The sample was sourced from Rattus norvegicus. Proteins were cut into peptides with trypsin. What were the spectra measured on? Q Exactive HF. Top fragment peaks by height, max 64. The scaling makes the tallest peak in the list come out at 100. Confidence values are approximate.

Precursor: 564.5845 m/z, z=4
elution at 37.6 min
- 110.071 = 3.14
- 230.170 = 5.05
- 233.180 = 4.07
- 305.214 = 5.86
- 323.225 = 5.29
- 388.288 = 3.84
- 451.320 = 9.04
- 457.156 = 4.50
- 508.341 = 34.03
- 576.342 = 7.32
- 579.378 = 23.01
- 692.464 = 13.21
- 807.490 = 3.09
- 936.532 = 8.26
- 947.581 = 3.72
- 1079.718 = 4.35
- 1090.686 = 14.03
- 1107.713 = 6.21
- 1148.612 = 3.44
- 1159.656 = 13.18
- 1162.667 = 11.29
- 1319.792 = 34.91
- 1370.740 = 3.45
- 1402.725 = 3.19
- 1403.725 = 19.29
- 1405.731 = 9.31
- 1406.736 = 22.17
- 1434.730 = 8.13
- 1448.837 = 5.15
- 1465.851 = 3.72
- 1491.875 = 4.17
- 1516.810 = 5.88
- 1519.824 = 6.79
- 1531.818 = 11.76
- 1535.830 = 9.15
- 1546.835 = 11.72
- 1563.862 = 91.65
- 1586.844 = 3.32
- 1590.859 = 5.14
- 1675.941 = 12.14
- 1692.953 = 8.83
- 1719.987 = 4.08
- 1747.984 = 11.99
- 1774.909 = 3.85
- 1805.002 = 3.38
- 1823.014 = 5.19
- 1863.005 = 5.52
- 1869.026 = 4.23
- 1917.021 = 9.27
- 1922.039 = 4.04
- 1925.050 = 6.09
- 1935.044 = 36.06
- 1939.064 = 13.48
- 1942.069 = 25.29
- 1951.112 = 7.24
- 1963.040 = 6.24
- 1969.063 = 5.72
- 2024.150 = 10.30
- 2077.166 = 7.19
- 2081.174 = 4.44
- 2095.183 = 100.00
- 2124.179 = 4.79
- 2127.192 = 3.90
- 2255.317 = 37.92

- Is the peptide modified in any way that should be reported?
  Yep: a TMTpro tag on the N-terminus, a TMTpro tag on K4 and a TMTpro tag on K12.

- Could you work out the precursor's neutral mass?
  From (m/z − 1.00728) × 4 we get 2254.309 Da.

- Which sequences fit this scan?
  (tmtpro)-RDVK(tmtpro)PDEDLAGK(tmtpro) [high, 99%]

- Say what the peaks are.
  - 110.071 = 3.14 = n/a
- 230.170 = 5.05 = n/a
- 233.180 = 4.07 = n/a
- 305.214 = 5.86 = cleaved tag
- 323.225 = 5.29 = n/a
- 388.288 = 3.84 = n/a
- 451.320 = 9.04 = y1
- 457.156 = 4.50 = int. PDED
- 508.341 = 34.03 = y2
- 576.342 = 7.32 = b2
- 579.378 = 23.01 = y3
- 692.464 = 13.21 = y4
- 807.490 = 3.09 = y5
- 936.532 = 8.26 = y6
- 947.581 = 3.72 = n/a
- 1079.718 = 4.35 = a4
- 1090.686 = 14.03 = b4-NH3
- 1107.713 = 6.21 = b4
- 1148.612 = 3.44 = y8
- 1159.656 = 13.18 = n/a
- 1162.667 = 11.29 = n/a
- 1319.792 = 34.91 = b6
- 1370.740 = 3.45 = n/a
- 1402.725 = 3.19 = n/a
- 1403.725 = 19.29 = n/a
- 1405.731 = 9.31 = n/a
- 1406.736 = 22.17 = n/a
- 1434.730 = 8.13 = n/a
- 1448.837 = 5.15 = b7
- 1465.851 = 3.72 = n/a
- 1491.875 = 4.17 = n/a
- 1516.810 = 5.88 = n/a
- 1519.824 = 6.79 = n/a
- 1531.818 = 11.76 = n/a
- 1535.830 = 9.15 = n/a
- 1546.835 = 11.72 = b8-NH3
- 1563.862 = 91.65 = b8
- 1586.844 = 3.32 = n/a
- 1590.859 = 5.14 = n/a
- 1675.941 = 12.14 = n/a
- 1692.953 = 8.83 = n/a
- 1719.987 = 4.08 = a10
- 1747.984 = 11.99 = b10
- 1774.909 = 3.85 = n/a
- 1805.002 = 3.38 = b11
- 1823.014 = 5.19 = n/a
- 1863.005 = 5.52 = n/a
- 1869.026 = 4.23 = n/a
- 1917.021 = 9.27 = n/a
- 1922.039 = 4.04 = n/a
- 1925.050 = 6.09 = n/a
- 1935.044 = 36.06 = n/a
- 1939.064 = 13.48 = n/a
- 1942.069 = 25.29 = n/a
- 1951.112 = 7.24 = n/a
- 1963.040 = 6.24 = n/a
- 1969.063 = 5.72 = n/a
- 2024.150 = 10.30 = n/a
- 2077.166 = 7.19 = n/a
- 2081.174 = 4.44 = n/a
- 2095.183 = 100.00 = n/a
- 2124.179 = 4.79 = n/a
- 2127.192 = 3.90 = n/a
- 2255.317 = 37.92 = precursor

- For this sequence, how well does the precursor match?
  Compared with the calculated m/z (564.5848), the error amounts to -0.6 ppm.